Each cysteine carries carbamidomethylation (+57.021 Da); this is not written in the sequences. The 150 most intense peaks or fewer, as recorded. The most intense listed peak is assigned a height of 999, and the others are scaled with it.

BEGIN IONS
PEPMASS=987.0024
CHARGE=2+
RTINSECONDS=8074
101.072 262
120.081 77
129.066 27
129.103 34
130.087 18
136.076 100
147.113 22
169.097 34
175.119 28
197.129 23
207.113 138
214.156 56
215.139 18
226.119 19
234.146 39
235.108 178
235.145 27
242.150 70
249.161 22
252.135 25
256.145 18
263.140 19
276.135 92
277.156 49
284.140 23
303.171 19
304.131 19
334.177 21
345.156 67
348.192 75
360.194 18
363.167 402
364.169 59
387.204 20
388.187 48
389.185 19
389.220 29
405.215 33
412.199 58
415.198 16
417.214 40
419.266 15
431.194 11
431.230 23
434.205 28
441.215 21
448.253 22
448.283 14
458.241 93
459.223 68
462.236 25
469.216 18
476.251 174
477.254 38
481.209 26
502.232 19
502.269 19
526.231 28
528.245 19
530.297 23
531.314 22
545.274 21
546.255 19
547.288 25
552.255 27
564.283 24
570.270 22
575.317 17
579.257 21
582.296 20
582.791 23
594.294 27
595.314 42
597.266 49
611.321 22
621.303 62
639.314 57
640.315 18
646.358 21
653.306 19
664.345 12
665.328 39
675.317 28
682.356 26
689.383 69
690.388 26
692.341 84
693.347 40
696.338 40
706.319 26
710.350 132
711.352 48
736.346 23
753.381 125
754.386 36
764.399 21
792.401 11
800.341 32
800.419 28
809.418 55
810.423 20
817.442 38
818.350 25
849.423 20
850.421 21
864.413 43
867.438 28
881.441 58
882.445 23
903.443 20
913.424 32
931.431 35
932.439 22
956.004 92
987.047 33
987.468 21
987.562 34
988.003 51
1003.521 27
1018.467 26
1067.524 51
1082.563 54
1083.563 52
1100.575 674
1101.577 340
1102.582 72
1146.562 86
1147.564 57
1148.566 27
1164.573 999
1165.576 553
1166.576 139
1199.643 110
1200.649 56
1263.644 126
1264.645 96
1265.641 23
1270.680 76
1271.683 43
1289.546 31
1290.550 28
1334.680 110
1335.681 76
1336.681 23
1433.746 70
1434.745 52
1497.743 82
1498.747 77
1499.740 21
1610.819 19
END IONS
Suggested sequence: SFQIYAVPWQGTM(+15.99)TLSK
Assignment confidence: very high
Could also be: n/a
Formula: C91H137N21O26S | Calculated mass: 1971.9764 Da | Matched intensity: 81% | Bond coverage: 12 of 16 | Order taken from the database: S1-F2, G11-T12, M13-L15
Ion assignments:
- imm. Q, 101.072
- imm. F, 120.081
- y1-18, 129.103
- y1-17, 130.087
- imm. Y, 136.076
- y1, 147.113
- int. VP, 197.129
- a2, 207.113
- int. QI-28, 214.156
- int. TL, 215.139
- y2, 234.146
- b2, 235.108
- int. QI, 242.150
- int. IY-28, 249.161
- int. PW-28, 256.145
- int. FQ, 276.135
- int. IY, 277.156
- int. PW, 284.140
- int. YAV, 334.177
- b3-18, 345.156
- int. IYA, 348.192
- b3, 363.167
- b3 13C, 364.169
- int. FQI, 389.220
- int. QIY, 405.215
- int. PWQ, 412.199
- int. YAVP, 431.230
- a4, 448.253
- b4-18, 458.241
- b4-17, 459.223
- int. PWQG, 469.216
- b4, 476.251
- b4 13C, 477.254
- y5-64, 531.314
- int. PWQGT, 570.270
- y10^2+, 582.791
- y5, 595.314
- a5, 611.321
- b5-18, 621.303
- b5, 639.314
- b5 13C, 640.315
- a6, 682.356
- y7-64, 689.383
- y7-64 13C, 690.388
- b6-18, 692.341
- b6-18 13C, 693.347
- b6, 710.350
- b6 13C, 711.352
- y7, 753.381
- y7 13C, 754.386
- b7-17, 792.401
- b7, 809.418
- b7 13C, 810.423
- y8-64, 817.442
- y8-17, 864.413
- y8, 881.441
- y8 13C, 882.445
- y9-64, 1003.521
- y9, 1067.524
- y10-64, 1100.575
- y10-64 13C, 1101.577
- y10-64 13C2, 1102.582
- y10-18, 1146.562
- y10-18 13C, 1147.564
- y10-18 13C2, 1148.566
- y10, 1164.573
- y10 13C, 1165.576
- y10 13C2, 1166.576
- y11-64, 1199.643
- y11-64 13C, 1200.649
- y11, 1263.644
- y11 13C, 1264.645
- y11 13C2, 1265.641
- y12-64, 1270.680
- y12-64 13C, 1271.683
- y12, 1334.680
- y12 13C, 1335.681
- y12 13C2, 1336.681
- y13-64, 1433.746
- y13-64 13C, 1434.745
- y13, 1497.743
- y13 13C, 1498.747
- y13 13C2, 1499.740
- y14, 1610.819

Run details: Species sampled: Homo sapiens. Saliva lysed in guanidine/TCEP/chloroacetamide, heated, sonicated, digested with LysC and trypsin, C18 Sep-Pak desalted; 2 h nano-LC on 50 cm C18 column, Q Exactive HF, positive mode, top12 DDA HCD. Sample details: material: stimulated saliva; extract: LysC and trypsin digest; method: nano-LC C18 reversed phase, Q Exactive HF, top12 DDA HCD. Note that fragmentation was by HCD.